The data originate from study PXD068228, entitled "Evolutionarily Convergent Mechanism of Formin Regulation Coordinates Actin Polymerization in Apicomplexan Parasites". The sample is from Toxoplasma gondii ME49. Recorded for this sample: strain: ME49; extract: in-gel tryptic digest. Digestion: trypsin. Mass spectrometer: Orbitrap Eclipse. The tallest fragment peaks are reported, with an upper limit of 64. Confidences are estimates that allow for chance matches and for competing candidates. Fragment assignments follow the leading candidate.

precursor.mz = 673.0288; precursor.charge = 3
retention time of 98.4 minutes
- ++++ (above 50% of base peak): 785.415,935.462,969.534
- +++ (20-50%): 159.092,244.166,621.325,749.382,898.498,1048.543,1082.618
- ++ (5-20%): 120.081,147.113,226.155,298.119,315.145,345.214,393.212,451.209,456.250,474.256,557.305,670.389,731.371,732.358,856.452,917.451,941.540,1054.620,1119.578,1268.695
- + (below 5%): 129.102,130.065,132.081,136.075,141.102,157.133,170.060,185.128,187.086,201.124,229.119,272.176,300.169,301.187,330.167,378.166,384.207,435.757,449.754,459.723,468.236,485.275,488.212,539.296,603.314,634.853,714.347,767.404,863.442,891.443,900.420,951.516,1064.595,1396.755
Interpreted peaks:
147.11: y_1 +K
244.17: y_2 +P
345.21: y_3 +T
474.26: y_4 +E
621.33: y_5 +F
749.38: y_6 +Q
935.46: y_7 +W
468.24: y_7^2
1048.54: y_8 +L
1119.58: y_9 +A
456.25: b_4
557.31: b_5 +T
670.39: b_6 +I
785.42: b_7 +D
393.21: b_7^2
898.50: b_8 +I
449.75: b_8^2
969.53: b_9 +A
485.28: b_9^2
1082.62: b_10 +L
1268.70: b_11 +W
634.85: b_11^2
1396.76: b_12 +Q
129.10: y_1-H2O
226.16: y_2-H2O
229.12: y_4-NH3^2
603.31: y_5-H2O
731.37: y_6-H2O
732.36: y_6-NH3
917.45: y_7-H2O
459.72: y_7-NH3^2
539.30: b_5-H2O
767.40: b_7-H2O
384.21: b_7-H2O^2
951.52: b_9-H2O
941.54: a_9
1054.62: a_10
157.13: internal IA-CO
185.13: internal IA
272.18: internal LW-CO
300.17: internal LW
315.15: internal WQ
330.17: internal TID
378.17: internal FET
120.08: imm(F)
159.09: imm(W)
Proposed sequence: ERGITIDIALWQFETPK - confident, 99%
Mods: none
Molecular formula: C93H145N23O27
Calculated mass: 2016.0680 Da
Precursor error: -1.7 ppm
Cleavages seen: 13 of 16
Organism: Toxoplasma gondii
Neutral mass: 2016.065 Da